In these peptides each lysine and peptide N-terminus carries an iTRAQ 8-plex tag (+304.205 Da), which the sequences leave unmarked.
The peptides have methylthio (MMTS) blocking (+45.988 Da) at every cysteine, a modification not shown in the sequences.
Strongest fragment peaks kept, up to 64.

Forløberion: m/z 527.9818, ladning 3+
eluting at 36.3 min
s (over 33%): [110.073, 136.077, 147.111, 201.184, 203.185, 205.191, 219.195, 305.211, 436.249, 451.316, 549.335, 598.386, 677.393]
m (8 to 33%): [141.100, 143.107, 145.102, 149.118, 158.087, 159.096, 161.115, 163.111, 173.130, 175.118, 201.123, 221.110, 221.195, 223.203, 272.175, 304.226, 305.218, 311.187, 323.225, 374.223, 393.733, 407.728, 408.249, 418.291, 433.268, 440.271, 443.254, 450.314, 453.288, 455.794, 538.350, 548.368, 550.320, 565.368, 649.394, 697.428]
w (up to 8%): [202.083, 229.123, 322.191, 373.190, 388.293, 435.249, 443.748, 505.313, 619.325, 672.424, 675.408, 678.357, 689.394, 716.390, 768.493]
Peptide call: MIQHAVFK
Posterior probability: 99%
Not ruled out: none
Modifications: only the fixed ones
Calculated mass: 1580.9322 Da
Error: -5.5 ppm
Matched intensity: 37%
Protein match: Signal recognition particle subunit SRP54 (SRP54, P61011)
Location: 74-81
Measured neutral mass: 1580.924 Da
Peak annotations: 451.316 (y1+ +K), 598.386 (y2+ +F), 768.493 (y4+ +AV), 453.288 (y5++ +H), 436.249 (b1+ +M), 549.335 (b2+ +I), 677.393 (b3+ +Q), 407.728 (b4++ +H), 443.254 (b5++ +A), 649.394 (a3+), 110.073 (imm(H)), 305.211 (intact tag)

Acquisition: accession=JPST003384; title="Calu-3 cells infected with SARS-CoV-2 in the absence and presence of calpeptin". Source species: Homo sapiens. Conditions of this sample: strain: Calu-3; material: cells. Peptides were produced with trypsin as the protease. Spectra from TripleTOF 5600.